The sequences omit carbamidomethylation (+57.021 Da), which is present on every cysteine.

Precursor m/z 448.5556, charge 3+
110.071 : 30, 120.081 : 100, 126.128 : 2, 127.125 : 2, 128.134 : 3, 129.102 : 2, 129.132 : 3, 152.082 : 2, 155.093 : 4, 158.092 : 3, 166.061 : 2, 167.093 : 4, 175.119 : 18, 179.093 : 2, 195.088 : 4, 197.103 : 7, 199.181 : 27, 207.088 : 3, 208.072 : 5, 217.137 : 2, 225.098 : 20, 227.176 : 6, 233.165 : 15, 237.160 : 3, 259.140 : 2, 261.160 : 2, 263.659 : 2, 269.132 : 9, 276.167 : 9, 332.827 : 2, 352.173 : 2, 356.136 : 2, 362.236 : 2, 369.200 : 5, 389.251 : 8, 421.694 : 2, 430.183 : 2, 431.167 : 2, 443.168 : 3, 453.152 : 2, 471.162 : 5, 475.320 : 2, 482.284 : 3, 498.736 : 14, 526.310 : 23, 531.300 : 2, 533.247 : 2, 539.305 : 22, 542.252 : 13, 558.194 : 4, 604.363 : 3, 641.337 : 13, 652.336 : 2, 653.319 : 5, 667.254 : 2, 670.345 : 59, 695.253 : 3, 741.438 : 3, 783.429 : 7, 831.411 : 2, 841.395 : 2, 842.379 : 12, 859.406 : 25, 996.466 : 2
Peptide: FLSHW[Dioxidation]DHITR
Conf.: very likely, 90%
Mods: dioxidation on W5; Formula: C61H86N18O17; Bond coverage: 8 of 9; Order not shown by the fragments: F1-L2
Peak assignments:
110.071 → imm. H
120.081 → imm. F
158.092 → y1-NH3
175.119 → y1
197.103 → int. SH-CO
207.088 → int. SH-H2O
225.098 → int. SH
233.165 → a2
259.140 → y2-NH3
261.160 → b2
263.659 → y4²⁺
276.167 → y2
332.827 → y7³⁺
356.136 → int. HW[Dioxidation]
389.251 → y3
421.694 → y6-NH3²⁺
443.168 → int. SHW[Dioxidation]
471.162 → int. HW[Dioxidation]D
498.736 → y7²⁺
526.310 → y4
533.247 → y8-H2O²⁺
542.252 → y8²⁺
558.194 → int. SHW[Dioxidation]D
641.337 → y5
841.395 → y6-H2O
842.379 → y6-NH3
859.406 → y6
996.466 → y7

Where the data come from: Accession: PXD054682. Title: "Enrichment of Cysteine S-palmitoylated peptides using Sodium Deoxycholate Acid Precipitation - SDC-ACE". The study covers Acyrthosiphon pisum and Mus musculus. Carbonate membrane enrichment, NEM blocking of free cysteines, Lys-C/trypsin digestion, TMTpro labelling, SDC acid precipitation, DTT de-palmitoylation and iodoacetamide alkylation, high-pH RP fractionation into 20 fractions; nanoLC C18, Orbitrap Exploris 480, HCD. Experimental condition: material: tissue membrane protein fraction (pooled TMT mix of six tissues); tmt channels: kidney, heart, brain, liver, brown adipose tissue, white adipose tissue (2 replicates each), tissue mixture; extract: SDC-ACE enriched de-palmitoylated peptides; method: TMTpro labelling, high pH RP fractionation, Orbitrap Exploris 480, HCD; fraction: high pH fraction 02. For digestion, trypsin was used. Dissociation method: HCD.